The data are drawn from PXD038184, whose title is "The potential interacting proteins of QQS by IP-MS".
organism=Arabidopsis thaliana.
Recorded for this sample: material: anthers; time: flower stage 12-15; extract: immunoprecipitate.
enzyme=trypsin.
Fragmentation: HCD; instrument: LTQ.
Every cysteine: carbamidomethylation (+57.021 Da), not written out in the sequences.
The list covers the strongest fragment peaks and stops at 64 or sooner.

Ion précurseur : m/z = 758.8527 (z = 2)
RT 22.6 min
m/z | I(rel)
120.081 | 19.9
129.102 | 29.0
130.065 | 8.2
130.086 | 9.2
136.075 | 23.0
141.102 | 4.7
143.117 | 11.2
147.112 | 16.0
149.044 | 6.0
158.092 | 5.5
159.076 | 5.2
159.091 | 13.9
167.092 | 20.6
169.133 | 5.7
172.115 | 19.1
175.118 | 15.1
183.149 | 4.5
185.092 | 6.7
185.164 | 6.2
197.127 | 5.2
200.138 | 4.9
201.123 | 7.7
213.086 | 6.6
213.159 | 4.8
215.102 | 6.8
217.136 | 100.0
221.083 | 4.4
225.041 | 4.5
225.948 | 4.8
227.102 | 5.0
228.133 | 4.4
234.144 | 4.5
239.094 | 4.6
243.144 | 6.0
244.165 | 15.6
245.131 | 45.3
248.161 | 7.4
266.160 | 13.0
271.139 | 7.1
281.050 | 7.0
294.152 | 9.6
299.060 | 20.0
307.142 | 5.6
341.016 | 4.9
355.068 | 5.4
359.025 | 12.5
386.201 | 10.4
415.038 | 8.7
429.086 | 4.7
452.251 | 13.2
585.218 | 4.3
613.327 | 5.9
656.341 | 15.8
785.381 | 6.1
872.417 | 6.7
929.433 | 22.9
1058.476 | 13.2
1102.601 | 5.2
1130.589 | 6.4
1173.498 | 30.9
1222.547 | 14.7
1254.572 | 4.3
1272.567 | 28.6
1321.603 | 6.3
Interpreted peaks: 147.112 -> y1+; 248.161 -> y2+; 452.251 -> y4+; 656.341 -> y6+; 785.381 -> y7+; 872.417 -> y8+; 929.433 -> y9+; 1058.476 -> y10+; 1173.498 -> y11+; 1272.567 -> y12+; 245.131 -> b2+; 129.102 -> y1-H2O+; 130.086 -> y1-NH3+; 1254.572 -> y12-H2O+; 217.136 -> a2+; 185.164 -> int IV-CO; 213.159 -> int IV; 215.102 -> int VD; 120.081 -> F immonium
Top hit: MIVDEGSEGFGFTK (confidence 0.99)
Mods: none; Elemental formula: C67H101N15O23S; Mass error: -0.5 ppm; Share of listed intensity explained: 50%; Bond coverage: 10 of 13; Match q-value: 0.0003; Stretches of unproven order: M1-I2, G9-F10, G11-F12